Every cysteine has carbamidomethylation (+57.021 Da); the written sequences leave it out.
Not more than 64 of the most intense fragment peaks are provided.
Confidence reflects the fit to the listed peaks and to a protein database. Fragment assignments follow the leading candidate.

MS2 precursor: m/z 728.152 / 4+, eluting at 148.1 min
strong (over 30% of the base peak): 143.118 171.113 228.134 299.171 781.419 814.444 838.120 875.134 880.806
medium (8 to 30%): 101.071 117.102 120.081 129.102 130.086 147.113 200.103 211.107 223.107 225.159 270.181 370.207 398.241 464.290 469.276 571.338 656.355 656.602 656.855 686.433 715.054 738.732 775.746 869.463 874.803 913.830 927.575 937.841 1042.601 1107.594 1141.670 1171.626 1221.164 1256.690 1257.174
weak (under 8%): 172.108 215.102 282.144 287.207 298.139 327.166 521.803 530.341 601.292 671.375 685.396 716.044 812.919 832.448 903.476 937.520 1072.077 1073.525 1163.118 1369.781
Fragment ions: immonium Q (101.07) | y1-18 (129.10) | y1-17 (130.09) | a2 (143.12) | y1 (147.11) | b2 (171.11) | QA-28 internal (172.11) | QA internal (200.10) | DV internal (215.10) | VQ internal (228.13) | b3 (270.18) | AVQ internal (299.17) | AVQA internal (370.21) | b4 (398.24) | y8^2+ (464.29) | b5 (469.28) | y9^2+ (521.80) | y4 (530.34) | y10^2+ (571.34) | y17^3+ (671.38) | y12^2+ (685.40) | y6 (686.43) | y18^3+ (715.05) | y19^3+ (738.73) | y20^3+ (781.42) | y21^3+ (814.44) | y22^3+ (838.12) | y23^3+ (880.81) | y24^3+ (913.83) | y8 (927.58) | y9 (1042.60) | y18^2+ (1072.08) | y19^2+ (1107.59) | y10 (1141.67) | y20-17^2+ (1163.12) | y20^2+ (1171.63) | y21^2+ (1221.16) | y11 (1256.69) | y12 (1369.78)
Interpretation: VAVQAVQAMNRICVLDVDLQGVRNIK (confidence 99%)
Monoisotopic mass: 2908.5739 Da; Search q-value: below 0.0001; Protein's organism: Homo sapiens; Order not shown by the fragments: V1-A2, N10-V14, L19-Q20, G21-V22, R23-I25

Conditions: Material from Homo sapiens was analysed. Recorded for this sample: material: brain; extract: sarkosyl-insoluble fraction; clinical group: Parkinson's disease; method: label-free LC-MS/MS, Q Exactive Plus. Protease: trypsin. For these spectra the fragmentation method was HCD.